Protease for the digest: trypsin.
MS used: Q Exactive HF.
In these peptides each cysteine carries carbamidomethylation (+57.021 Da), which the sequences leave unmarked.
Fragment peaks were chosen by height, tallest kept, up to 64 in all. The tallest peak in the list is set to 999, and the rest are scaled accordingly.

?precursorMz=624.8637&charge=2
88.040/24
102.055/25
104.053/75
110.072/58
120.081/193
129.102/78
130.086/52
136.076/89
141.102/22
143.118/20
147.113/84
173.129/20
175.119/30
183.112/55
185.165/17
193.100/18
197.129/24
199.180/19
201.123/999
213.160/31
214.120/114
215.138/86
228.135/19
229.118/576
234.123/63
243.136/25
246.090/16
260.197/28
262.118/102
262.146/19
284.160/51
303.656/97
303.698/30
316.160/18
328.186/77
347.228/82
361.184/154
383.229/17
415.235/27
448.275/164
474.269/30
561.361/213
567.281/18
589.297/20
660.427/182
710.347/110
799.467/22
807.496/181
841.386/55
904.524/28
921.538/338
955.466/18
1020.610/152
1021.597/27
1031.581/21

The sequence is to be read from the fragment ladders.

A precursor at m/z 624.8637 with charge 2+ means a neutral mass of 1247.713 Da.

The y series goes from the C-terminus, and its starting value is water plus a proton (19.018):
y1 147.113: +128.095 = K
y2 260.197: +113.084 = L/I
y3 347.228: +87.031 = S
y4 448.275: +101.047 = T
y5 561.361: +113.086 = L/I
y6 660.427: +99.066 = V
y7 807.496: +147.069 = F
y8 921.538: +114.042 = N
y9 1020.610: +99.072 = V
Final y -> MH+: 228.11 = a gap that may be D + L/I, or E + V, or M + P (this step gives no order)

Stepping through the b ions from the N-terminus, beginning from a proton (1.007):
b2 229.118: +228.111 = a gap that may be D + L/I, or E + V, or M + P (this step gives no order)
b3 328.186: +99.068 = V
b5 589.297: +261.111 = a gap that may be F + N (this step gives no order)

Putting the steps together: (228.111 Da)VNFVLTSLK. This is not a full sequence. L stands for leucine or isoleucine, which have the same mass.

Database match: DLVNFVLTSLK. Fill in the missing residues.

228.111: DL, 228.111 by calculation
Total: 1247.713 Da calculated, 1247.713 Da from the precursor.

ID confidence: 99%
Assigned peaks: 88.04 a1, 120.08 imm F, 129.10 y1-H2O, 130.09 y1-NH3, 147.11 y1, 185.17 int(LV-CO), 197.13 int(LT-H2O), 201.12 a2, 213.16 int(LV), 214.12 int(VN), 215.14 int(LT), 229.12 b2, 234.12 int(NF-CO), 260.20 y2, 262.12 int(NF), 328.19 b3, 347.23 y3, 361.18 int(VNF), 448.28 y4, 474.27 int(LVNF), 561.36 y5, 589.30 b5, 660.43 y6, 807.50 y7, 921.54 y8, 1020.61 y9